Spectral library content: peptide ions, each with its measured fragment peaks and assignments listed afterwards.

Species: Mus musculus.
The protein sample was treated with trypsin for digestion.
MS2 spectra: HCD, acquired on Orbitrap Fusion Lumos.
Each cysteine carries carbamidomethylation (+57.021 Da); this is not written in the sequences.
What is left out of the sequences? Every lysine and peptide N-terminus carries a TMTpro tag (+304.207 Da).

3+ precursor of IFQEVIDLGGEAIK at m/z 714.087
110.07/55; 120.08/276 "immonium F"; 136.08/55; 147.57/58;
147.57/74; 147.58/45; 147.59/46; 148.81/41;
178.37/134; 178.38/140; 187.11/43; 195.08/52;
196.07/50; 201.12/53 "int. EV-CO"; 204.70/44; 207.11/43;
229.12/81 "int. EV"; 230.17/148; 233.18/69; 241.08/56;
244.09/54 "int. GGE"; 258.11/51 "int. QE"; 270.43/52; 276.16/49;
283.22/44; 287.13/46; 287.17/49; 305.21/81 "tag ion";
319.94/55; 347.22/130; 364.63/53; 374.24/68 "y4-NH3 2+";
379.25/52; 411.74/204; 418.30/312 "b1"; 426.89/53;
450.32/72; 451.32/1000 "y1"; 453.65/54; 457.17/48;
461.27/180; 487.32/137; 517.81/98; 563.40/57;
564.40/354 "y2"; 565.37/145 "b2"; 588.37/174; 598.39/70;
616.36/368; 634.37/67; 635.44/285 "y3"; 693.43/221 "b3";
764.48/75 "y4"; 822.47/640 "b4"; 822.51/60; 869.15/60;
878.53/194 "y6"; 911.46/134; 921.54/557 "b5"; 1034.62/87 "b6";
1149.65/318 "b7"; 1273.35/53; 1523.72/70; 1829.17/58
Match confidence: 99%

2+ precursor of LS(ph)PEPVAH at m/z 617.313
110.07/285 "immonium H"; 120.08/40; 136.06/51; 152.06/33;
156.08/1000 "y1"; 169.13/160 "int. PV-CO"; 175.12/66; 178.37/102;
197.13/86 "int. PV"; 209.10/125 "y2-H2O"; 227.11/636 "y2"; 230.17/181;
233.18/55; 268.17/101 "int. PVA"; 278.69/111; 292.69/110;
305.21/176 "tag ion"; 323.22/49; 343.21/60; 357.21/71;
388.29/96; 390.30/58 "a1"; 392.25/68; 405.74/101;
418.30/174 "b1"; 423.23/273 "y4"; 433.27/37; 451.32/184;
486.32/34; 487.32/529 "b2-H3PO4"; 505.33/92; 508.84/41;
548.37/48; 568.32/163 "p-H3PO4 2+"; 568.37/247; 577.33/84;
577.37/122; 584.37/90 "b3-H3PO4"; 607.85/83; 637.38/41;
649.33/55 "y6"; 685.42/76; 713.41/517 "b4-H3PO4"; 731.42/117;
783.40/40 "a4"; 810.47/46 "b5-H3PO4"; 811.39/341 "b4"; 847.49/36;
881.54/159; 909.53/228 "b6-H3PO4"; 927.54/47; 952.58/42;
975.59/39; 978.61/34; 979.52/69 "a6"; 979.61/46;
980.57/165 "b7-H3PO4"; 998.58/48; 1007.51/52 "b6"; 1054.56/58;
1058.58/55; 1059.58/87; 1075.59/44; 1077.60/37
Match confidence: 99%

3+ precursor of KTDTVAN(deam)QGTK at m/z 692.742
136.06/274; 152.06/157; 175.12/78; 178.37/83;
217.12/130; 230.17/512; 232.18/90; 233.18/215;
248.19/82; 305.21/327 "tag ion"; 374.24/463; 388.29/193;
392.25/86; 451.32/574 "y1"; 477.30/621 "b3 2+"; 501.94/139;
527.82/277 "b4 2+"; 548.37/99; 552.37/153 "y2"; 554.32/84;
563.36/153; 577.36/231 "b5 2+"; 595.37/150; 609.39/406 "y3";
612.87/148 "b6 2+"; 634.37/116; 643.37/1000; 652.38/303;
664.33/114; 664.83/243; 670.39/388 "b7 2+"; 720.42/206 "y4-NH3";
737.45/273 "y4"; 750.36/77; 750.86/194; 751.36/205;
797.47/84; 852.47/151 "y5"; 912.51/342; 922.52/91;
923.51/284 "y6"; 952.04/113; 953.59/119 "b3"; 957.44/91;
958.04/214; 958.54/313; 959.45/85; 959.95/144;
960.05/169; 960.55/278; 1038.55/92; 1043.50/104;
1123.62/138 "y8"; 1125.60/151; 1128.61/114; 1129.62/163;
1130.62/204; 1184.65/108; 1228.67/76; 1753.93/96;
1755.93/103; 1763.96/121; 1765.97/104; 1767.96/94
Match confidence: 99%

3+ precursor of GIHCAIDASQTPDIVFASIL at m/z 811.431
120.08/1000 "immonium F"; 177.10/94; 178.37/123; 178.37/209;
187.14/62; 205.10/63; 213.09/165; 230.17/150;
241.08/101; 247.10/76; 259.09/68; 262.12/60;
288.13/71; 298.18/87; 305.21/116 "tag ion"; 326.17/97 "int. PDI";
342.13/62; 386.71/94 "b4 2+"; 388.29/65; 418.30/91;
422.23/141 "b5 2+"; 433.78/104; 451.32/94; 478.77/93 "b6 2+";
498.27/76; 498.30/113; 532.81/170; 533.32/245;
536.28/286 "b7 2+"; 571.80/133 "b8 2+"; 572.27/82; 578.28/144;
583.34/66; 597.34/203; 606.31/65 "b9-H2O 2+"; 606.81/75 "b9-H2O 2+ 13C";
612.38/68 "b3"; 615.32/62 "b9 2+"; 624.33/62; 661.86/99;
670.34/104 "b10-H2O 2+"; 679.35/69 "b10 2+"; 696.37/104; 719.40/330;
721.37/67; 729.87/234 "b11 2+"; 745.36/63; 818.40/70;
826.91/108 "b13-H2O 2+"; 832.49/301; 835.91/213 "b13 2+"; 857.90/71;
858.38/61; 866.41/71; 866.91/208; 875.92/121;
915.90/118; 924.91/69; 960.94/204; 961.53/143;
969.95/79; 1090.57/122; 1142.58/67 "b8"; 1173.61/112
Match confidence: 98%